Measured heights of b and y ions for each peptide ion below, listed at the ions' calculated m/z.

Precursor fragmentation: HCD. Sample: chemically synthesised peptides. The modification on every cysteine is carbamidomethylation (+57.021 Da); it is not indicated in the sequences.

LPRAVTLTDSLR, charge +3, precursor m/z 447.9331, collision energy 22
175.119=20 <y1>
245.635=10 <y4 2+>
269.179=30 <b5 2+>
288.203=30 <y2>
296.158=220 <y5 2+>
319.703=140 <b6 2+>
352.701=80 <y6 2+>
367.245=60 <b3>
375.235=210 <y3>
376.245=110 <b7 2+>
403.224=10 <y7 2+>
426.769=70 <b8 2+>
438.282=10 <b4>
484.282=40 <b9 2+>
490.262=559 <y4>
537.351=170 <b5>
566.328=10 <y10 2+>
591.310=999 <y5>
614.854=260 <y11 2+>
638.398=549 <b6>
704.394=170 <y6>
751.482=280 <b7>
805.441=50 <y7>
852.530=10 <b8>

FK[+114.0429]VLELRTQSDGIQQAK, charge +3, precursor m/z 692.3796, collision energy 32
147.113=200 <y1>
218.150=110 <y2>
346.208=60 <y3>
390.214=110 <b2>
474.267=70 <y4>
489.282=140 <b3>
602.366=30 <b4>
616.323=40 <y11 2+>
644.373=190 <y6>
672.865=190 <y12 2+>
737.386=170 <y13 2+>
744.894=60 <b12 2+>
759.400=90 <y7>
793.928=569 <y14 2+>
801.436=80 <b13 2+>
843.463=999 <y15 2+>
865.465=40 <b14 2+>
964.532=100 <y16 2+>
1075.538=50 <y10>

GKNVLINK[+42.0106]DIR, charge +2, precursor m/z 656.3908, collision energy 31
175.119=80 <y1>
186.124=500 <b2>
288.203=529 <y2>
300.167=190 <b3>
399.235=200 <b4>
403.230=50 <y3>
512.319=120 <b5>
573.336=60 <y4>
625.403=70 <b6>
627.880=30 <y10 2+>
687.378=410 <y5>
739.446=10 <b7>
800.462=669 <y6>
913.547=999 <y7>
1012.615=380 <y8>
1024.579=70 <b9>
1126.658=539 <y9>
1137.663=10 <b10>